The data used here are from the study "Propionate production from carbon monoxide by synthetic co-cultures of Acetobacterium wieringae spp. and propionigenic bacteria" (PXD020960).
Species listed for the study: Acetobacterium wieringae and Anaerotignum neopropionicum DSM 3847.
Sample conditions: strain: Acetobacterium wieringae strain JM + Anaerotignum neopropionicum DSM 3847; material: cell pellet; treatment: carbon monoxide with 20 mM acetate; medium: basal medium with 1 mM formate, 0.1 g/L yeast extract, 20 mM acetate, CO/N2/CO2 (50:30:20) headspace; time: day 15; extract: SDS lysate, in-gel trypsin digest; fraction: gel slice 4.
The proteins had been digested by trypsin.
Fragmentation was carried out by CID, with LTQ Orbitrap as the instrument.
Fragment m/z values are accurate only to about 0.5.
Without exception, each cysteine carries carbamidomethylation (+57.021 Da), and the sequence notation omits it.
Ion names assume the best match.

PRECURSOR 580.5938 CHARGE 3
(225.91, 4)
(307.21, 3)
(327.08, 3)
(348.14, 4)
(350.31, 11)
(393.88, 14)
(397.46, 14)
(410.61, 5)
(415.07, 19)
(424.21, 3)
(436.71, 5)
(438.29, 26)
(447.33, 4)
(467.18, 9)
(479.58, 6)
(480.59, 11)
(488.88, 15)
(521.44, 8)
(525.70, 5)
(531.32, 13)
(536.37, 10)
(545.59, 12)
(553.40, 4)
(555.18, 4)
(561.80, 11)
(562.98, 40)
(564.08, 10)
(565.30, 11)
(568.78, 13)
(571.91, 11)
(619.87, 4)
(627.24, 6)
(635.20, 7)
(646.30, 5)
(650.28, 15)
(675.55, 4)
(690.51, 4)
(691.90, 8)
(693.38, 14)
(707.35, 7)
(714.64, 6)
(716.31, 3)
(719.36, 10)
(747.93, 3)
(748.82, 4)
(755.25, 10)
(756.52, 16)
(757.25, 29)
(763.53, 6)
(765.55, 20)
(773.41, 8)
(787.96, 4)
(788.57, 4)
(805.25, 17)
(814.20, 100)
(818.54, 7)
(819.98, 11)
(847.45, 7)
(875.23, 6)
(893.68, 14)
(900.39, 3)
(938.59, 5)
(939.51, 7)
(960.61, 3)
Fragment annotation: {"650.28": "y5", "765.55": "y6", "893.68": "y7", "447.33": "y7++", "561.80": "y9++", "757.25": "y12++", "814.20": "y13++", "847.45": "b7", "805.25": "y13-H2O++", "719.36": "b6 or b12++"}
ID: INKDM[+15.9949]TQQDFAEHF (high, 99%)
PTMs: oxidation on M5
Mass error: -1.4 ppm
Matched intensity: 33%
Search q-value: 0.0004
Protein match: HTH-type transcriptional regulator Xre (xre_1, A0A1F2PNE2)
Taxon: Acetobacterium wieringae
Termini: one end was not made by the enzyme
Stretches of unproven order: K3-M5, T6-Q7, F10-F14